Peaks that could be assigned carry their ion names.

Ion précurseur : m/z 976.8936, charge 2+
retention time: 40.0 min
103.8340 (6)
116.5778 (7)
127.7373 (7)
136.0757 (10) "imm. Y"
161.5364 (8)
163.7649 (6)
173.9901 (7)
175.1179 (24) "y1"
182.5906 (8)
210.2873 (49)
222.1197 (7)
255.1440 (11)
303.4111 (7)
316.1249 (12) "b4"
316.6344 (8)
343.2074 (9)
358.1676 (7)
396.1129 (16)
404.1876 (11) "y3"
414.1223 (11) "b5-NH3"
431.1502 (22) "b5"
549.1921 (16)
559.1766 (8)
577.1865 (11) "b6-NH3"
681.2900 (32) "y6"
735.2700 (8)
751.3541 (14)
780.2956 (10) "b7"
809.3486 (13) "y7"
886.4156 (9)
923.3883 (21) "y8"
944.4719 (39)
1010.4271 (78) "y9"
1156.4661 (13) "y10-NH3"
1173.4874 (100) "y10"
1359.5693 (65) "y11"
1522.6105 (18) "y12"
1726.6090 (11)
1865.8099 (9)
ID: SGGNDYWYSNQGGYNDR (99%)
Elemental formula: C83H109N25O31
Monoisotopic mass: 1951.7721 Da
Mass error: +0.3 ppm
Cleavages seen: 10 of 16
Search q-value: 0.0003
Precursor neutral mass: 1951.773 Da

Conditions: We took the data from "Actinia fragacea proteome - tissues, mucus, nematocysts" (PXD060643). The sample comes from Actinia fragacea. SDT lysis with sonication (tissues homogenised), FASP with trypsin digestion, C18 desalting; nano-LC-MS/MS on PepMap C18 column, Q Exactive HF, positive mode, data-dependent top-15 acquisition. Experimental condition: material: nematocysts; extract: SDT buffer protein extract, trypsin digest. Digestion protease: trypsin. Recorded on Q Exactive HF.